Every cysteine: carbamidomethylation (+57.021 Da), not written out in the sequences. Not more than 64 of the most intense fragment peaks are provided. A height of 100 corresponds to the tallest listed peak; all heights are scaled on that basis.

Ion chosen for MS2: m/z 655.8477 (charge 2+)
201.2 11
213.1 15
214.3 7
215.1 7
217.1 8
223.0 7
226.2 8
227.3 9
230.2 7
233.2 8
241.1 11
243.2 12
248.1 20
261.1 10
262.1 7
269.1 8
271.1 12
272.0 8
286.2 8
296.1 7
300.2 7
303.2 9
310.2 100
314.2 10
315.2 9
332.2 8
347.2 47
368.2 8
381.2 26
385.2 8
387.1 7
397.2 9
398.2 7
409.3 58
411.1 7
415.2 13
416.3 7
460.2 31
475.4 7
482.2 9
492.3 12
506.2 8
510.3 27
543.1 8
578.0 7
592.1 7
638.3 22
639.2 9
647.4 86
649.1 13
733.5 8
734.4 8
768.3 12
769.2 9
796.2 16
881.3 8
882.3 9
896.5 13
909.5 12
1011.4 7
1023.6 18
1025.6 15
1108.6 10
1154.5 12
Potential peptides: {"REEYAFLNLR": "99%"}
Modifications: none; Chemical formula: C59H91N17O17; Monoisotopic mass: 1309.6779 Da; Intensity explained: 19%; Bond coverage: 8 of 9; Protein: Ribosomal large subunit pseudouridine synthase B (rluB, P35159); Position in protein: 206-215; Order not shown by the fragments: L9-R10
Peak labels: 269.1 (b_2-NH3), 271.1 (y_2-NH3), 286.2 (b_2), 385.2 (y_3-NH3), 387.1 (a_3), 397.2 (b_3-H2O), 415.2 (b_3), 649.1 (b_5), 733.5 (y_6), 796.2 (b_6), 896.5 (y_7), 909.5 (b_7), 1023.6 (b_8), 1025.6 (y_8), 1154.5 (y_9)

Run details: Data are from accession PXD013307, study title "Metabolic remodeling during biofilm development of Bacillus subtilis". Organism(s): Bacillus subtilis subsp. subtilis NCIB 3610 = ATCC 6051 = DSM 10. Recorded for this sample: strain: NCIB 3610; material: pellicle biofilm cells; time: 28 h. Proteins were digested with trypsin. Fragmentation was done with HCD. Fragments were measured at unit resolution, so match them within 0.5 m/z.